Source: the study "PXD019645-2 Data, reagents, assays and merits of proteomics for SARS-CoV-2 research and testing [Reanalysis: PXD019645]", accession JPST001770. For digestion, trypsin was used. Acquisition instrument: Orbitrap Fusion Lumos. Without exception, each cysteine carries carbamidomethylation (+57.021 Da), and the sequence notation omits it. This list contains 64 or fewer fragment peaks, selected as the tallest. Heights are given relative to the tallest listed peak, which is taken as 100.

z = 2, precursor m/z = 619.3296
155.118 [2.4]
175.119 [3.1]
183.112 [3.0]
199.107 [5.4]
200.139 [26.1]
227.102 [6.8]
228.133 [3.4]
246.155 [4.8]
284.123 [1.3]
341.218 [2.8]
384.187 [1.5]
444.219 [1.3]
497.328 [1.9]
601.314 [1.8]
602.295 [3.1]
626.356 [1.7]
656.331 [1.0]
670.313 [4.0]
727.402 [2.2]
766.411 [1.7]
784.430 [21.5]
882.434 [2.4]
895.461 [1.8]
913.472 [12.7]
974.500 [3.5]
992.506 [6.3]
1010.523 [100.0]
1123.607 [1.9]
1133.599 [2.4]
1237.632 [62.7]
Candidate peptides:
1) NLPEGTERPPK, probability 99%
Intensity explained: 68%
Bonds covered: 7 of 10
Observed mass: 1236.645 Da
Residues the ladder does not order: E7-R8, P9-K11
Fragment assignments:
  199.11 internal-PE-CO
  200.14 a2
  227.10 internal-PE
  228.13 b2
  284.12 internal-PEG
  341.22 y3
  444.22 internal-GTER
  626.36 y5
  670.31 internal-PEGTER
  727.40 y6
  766.41 y7-H2O
  784.43 y7
  895.46 y8-H2O
  913.47 y8
  992.51 y9-H2O
  1010.52 y9
  1123.61 y10